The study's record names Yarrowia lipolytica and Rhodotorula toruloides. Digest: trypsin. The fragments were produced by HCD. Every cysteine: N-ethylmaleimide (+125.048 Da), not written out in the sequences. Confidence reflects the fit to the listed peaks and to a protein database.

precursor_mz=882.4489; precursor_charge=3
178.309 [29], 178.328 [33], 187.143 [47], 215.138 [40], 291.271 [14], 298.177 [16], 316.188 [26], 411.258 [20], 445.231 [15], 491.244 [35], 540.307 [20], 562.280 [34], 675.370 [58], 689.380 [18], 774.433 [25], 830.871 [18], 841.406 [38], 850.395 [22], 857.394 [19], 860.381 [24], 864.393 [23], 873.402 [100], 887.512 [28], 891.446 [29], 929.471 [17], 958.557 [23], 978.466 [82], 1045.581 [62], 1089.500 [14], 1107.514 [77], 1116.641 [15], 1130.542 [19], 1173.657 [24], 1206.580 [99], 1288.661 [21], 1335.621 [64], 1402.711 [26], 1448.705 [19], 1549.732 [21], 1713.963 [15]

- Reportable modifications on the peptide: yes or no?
  None.

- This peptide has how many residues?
  It has 27 residues.

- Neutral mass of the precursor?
  With 1.00728 as the proton mass, (m/z − 1.00728) × 3 = 2644.325 Da.

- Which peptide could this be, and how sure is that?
  * KDGTVTAANASNLNDGASALVLASQEK	very strong

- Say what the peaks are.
  y10 at 1045.58, y6 at 675.37, b9-NH3 at 841.41, y4 at 491.24, y5 at 562.28, y8 at 887.51, y14 at 1402.71, y7 at 774.43, y12 at 1173.66, y9 at 958.56, y13 at 1288.66, b12 at 1130.54, b10 at 929.47, y11 at 1116.64